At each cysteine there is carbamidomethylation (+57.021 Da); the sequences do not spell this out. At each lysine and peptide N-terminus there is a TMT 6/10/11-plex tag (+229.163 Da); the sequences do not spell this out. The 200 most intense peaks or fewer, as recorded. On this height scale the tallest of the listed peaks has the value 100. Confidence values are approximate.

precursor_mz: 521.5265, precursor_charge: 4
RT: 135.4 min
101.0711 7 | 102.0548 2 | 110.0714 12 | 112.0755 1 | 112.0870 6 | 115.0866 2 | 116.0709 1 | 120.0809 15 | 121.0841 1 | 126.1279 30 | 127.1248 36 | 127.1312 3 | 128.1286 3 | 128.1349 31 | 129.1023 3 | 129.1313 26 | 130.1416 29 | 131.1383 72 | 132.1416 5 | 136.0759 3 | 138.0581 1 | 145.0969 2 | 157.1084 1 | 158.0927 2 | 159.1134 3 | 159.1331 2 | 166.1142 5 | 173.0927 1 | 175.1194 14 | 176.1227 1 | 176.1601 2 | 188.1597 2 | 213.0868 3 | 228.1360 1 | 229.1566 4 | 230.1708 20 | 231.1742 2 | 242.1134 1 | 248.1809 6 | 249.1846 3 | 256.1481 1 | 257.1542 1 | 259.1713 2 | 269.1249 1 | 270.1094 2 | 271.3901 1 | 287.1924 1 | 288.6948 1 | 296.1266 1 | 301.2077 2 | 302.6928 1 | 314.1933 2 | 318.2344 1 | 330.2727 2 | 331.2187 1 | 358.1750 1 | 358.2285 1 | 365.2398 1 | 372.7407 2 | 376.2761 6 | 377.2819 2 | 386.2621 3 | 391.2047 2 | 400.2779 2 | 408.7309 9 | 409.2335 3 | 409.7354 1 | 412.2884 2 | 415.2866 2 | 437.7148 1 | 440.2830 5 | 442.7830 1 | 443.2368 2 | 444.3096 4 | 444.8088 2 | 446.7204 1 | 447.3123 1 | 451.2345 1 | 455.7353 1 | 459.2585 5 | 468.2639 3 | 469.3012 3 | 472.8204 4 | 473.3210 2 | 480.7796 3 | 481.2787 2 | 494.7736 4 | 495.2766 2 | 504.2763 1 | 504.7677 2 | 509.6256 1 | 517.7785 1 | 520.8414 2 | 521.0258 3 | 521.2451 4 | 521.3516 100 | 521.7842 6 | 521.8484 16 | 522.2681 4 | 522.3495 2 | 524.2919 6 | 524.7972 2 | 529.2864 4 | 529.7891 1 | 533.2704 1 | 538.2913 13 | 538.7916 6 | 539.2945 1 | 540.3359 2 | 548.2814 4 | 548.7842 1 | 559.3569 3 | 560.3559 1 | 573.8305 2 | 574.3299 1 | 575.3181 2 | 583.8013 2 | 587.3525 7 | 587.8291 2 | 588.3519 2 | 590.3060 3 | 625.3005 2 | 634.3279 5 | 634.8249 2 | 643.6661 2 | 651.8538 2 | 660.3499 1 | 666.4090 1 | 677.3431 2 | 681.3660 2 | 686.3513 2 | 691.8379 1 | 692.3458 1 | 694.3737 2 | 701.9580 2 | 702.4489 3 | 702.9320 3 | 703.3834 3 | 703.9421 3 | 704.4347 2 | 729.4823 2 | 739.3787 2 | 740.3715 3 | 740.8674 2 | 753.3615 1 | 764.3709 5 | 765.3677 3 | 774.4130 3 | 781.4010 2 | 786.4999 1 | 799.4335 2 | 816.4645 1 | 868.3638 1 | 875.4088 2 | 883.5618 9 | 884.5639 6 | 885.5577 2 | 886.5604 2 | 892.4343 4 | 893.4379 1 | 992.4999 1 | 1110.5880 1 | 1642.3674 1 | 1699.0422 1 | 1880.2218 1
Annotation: 175.1194 [y1], 331.2187 [y2], 166.1142 [y2^2+], 694.3737 [y5], 781.4010 [y6], 391.2047 [y6^2+], 504.7677 [y8^2+], 548.2814 [y9^2+], 583.8013 [y10^2+], 634.3279 [y11^2+], 691.8379 [y12^2+], 740.3715 [y13^2+], 301.2077 [b1], 229.1566 [b2^2+], 302.6928 [b3^2+], 816.4645 [b5], 408.7309 [b5^2+], 459.2585 [b6^2+], 494.7736 [b7^2+], 538.2913 [b8^2+], 587.8291 [b9^2+], 651.8538 [b10^2+], 157.1084 [y1-18], 158.0927 [y1-17], 314.1933 [y2-17], 443.2368 [y3-17], 590.3060 [y4-17], 677.3431 [y5-17], 764.3709 [y6-17], 892.4343 [y7-17], 446.7204 [y7-17^2+], 440.2830 [b2-17], 587.3525 [b3-17], 799.4335 [b5-17], 529.2864 [b8-18^2+], 686.3513 [b11-18^2+], 145.0969 [int TA-28], 173.0927 [int TA], 213.0868 [int PD], 228.1360 [int VQ], 101.0711 [imm(Q)], 102.0548 [imm(E)], 112.0870 [imm(R-17)], 120.0809 [imm(F)], 230.1708 [tag ion], 126.1279 [reporter ion], 127.1248 [reporter ion], 127.1312 [reporter ion], 128.1286 [reporter ion], 128.1349 [reporter ion], 129.1313 [reporter ion], 130.1416 [reporter ion], 131.1383 [reporter ion], 121.0841 [imm(F) 13C], 132.1416 [reporter ion 13C], 176.1227 [y1 13C], 231.1742 [tag ion 13C], 409.2335 [b5^2+ 13C], 409.7354 [b5^2+ 13C2], 495.2766 [b7^2+ 13C], 529.7891 [b8-18^2+ 13C], 538.7916 [b8^2+ 13C], 539.2945 [b8^2+ 13C2], 548.7842 [y9^2+ 13C], 588.3519 [b3-17 13C], 634.8249 [y11^2+ 13C], 692.3458 [y12^2+ 13C], 740.8674 [y13^2+ 13C], 765.3677 [y6-17 13C], 893.4379 [y7-17 13C]
Best match: ARFPDTASVQSSFERR
Assignment confidence: 0.99
Also possible: -
Mods: only the fixed ones
Theoretical neutral mass: 2082.0809 Da
Mass error: -1.9 ppm
Matched intensity: 58%
From protein: SAFB-like transcription modulator (Sltm, Q8CH25)
Position in protein: 775-790
Order taken from the database: S12-E14

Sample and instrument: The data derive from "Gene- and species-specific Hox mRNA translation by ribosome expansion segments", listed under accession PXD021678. organism=Mus musculus. 4xS1m aptamer RNA affinity pulldown from cryomilled lysates, RNase A elution, reduction/alkylation, trypsin digestion, C18 desalting, TMT 6plex labelling; nano-UPLC C18 180 min gradient, Orbitrap Elite data-dependent top-15 HCD. The sample: strain: C3H/10T1/2; material: cell lysate; extract: 4xS1m aptamer RNA pulldown, RNase A eluate. For digestion, trypsin was used. Data were collected with HCD fragmentation on LTQ Orbitrap Elite.